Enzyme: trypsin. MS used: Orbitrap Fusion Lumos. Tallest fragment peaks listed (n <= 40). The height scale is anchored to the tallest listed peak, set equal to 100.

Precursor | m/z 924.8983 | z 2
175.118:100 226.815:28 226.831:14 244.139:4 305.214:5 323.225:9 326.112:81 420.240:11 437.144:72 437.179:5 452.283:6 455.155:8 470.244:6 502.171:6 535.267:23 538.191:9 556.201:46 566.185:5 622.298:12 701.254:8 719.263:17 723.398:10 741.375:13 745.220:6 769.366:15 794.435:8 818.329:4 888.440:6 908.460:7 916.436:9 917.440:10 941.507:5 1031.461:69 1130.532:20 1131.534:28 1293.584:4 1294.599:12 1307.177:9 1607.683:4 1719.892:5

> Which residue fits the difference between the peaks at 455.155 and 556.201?
A gap of 101.046 fits threonine (T), residue mass 101.048.

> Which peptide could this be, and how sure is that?
[TMTpro]-DDSFFDVYTEC[Trioxidation]R, 90%

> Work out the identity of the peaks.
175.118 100 y1
226.815 28 ?
226.831 14 ?
244.139 4 ?
305.214 5 intact tag
323.225 9 ?
326.112 81 y2
420.240 11 b1
437.144 72 y3-H2O
437.179 5 ?
452.283 6 ?
455.155 8 y3
470.244 6 ?
502.171 6 ?
535.267 23 b2
538.191 9 y4-H2O
556.201 46 y4
566.185 5 ?
622.298 12 b3
701.254 8 y5-H2O
719.263 17 y5
723.398 10 ?
741.375 13 a4
745.220 6 ?
769.366 15 b4
794.435 8 ?
818.329 4 y6
888.440 6 a5
908.460 7 ?
916.436 9 b5
917.440 10 b5 M+1
941.507 5 ?
1031.461 69 b6
1130.532 20 b7
1131.534 28 b7 M+1
1293.584 4 b8
1294.599 12 ?
1307.177 9 ?
1607.683 4 ?
1719.892 5 ?

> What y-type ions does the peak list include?
y1, y2, y3, y4, y5 and y6.

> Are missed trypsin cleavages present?
No.

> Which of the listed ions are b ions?
b1, b2, b3, b4, b5, b6, b7 and b8.

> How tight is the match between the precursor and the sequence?
Against the calculated m/z of 924.8995, the error is -1.3 ppm.